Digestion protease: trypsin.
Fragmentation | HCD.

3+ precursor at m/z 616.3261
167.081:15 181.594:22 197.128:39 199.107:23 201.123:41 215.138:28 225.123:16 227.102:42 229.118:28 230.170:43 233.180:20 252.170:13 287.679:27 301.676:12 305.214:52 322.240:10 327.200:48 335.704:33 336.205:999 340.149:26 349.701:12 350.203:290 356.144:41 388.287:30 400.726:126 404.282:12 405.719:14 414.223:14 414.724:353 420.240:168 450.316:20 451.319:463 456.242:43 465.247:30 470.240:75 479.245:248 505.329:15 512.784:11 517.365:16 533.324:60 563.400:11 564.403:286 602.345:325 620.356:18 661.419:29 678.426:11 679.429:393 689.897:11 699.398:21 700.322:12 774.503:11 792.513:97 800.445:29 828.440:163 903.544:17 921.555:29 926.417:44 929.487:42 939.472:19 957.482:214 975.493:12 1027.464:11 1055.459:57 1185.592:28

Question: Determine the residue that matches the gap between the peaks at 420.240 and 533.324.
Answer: gap=113.084; residue=leucine or isoleucine (L/I); residue mass=113.084

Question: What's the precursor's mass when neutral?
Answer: It is 1845.956 Da, since (m/z − 1.00728) × 3 gives that value.

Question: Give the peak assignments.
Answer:
int PE-CO	199.107
int ID-CO	201.123
int PE	227.102
int ID	229.118
whole tag	305.214
int PEE	356.144
b(1)	420.240
y(1)	451.319
a(2)	505.329
b(2)	533.324
y(2)	564.403
b(3)-H3PO4	602.345
y(3)-H2O	661.419
y(3)	679.429
b(4)-H3PO4	699.398
b(3)	700.322
y(4)-H2O	774.503
y(4)	792.513
b(5)-H3PO4	828.440
y(5)-H2O	903.544
y(5)	921.555
b(5)	926.417
b(6)-H3PO4	957.482
a(6)	1027.464
b(6)	1055.459
b(8)-H3PO4	1185.592

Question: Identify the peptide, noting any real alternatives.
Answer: [TMTpro]-DIS[Phospho]PEEIDLK[TMTpro] (99%)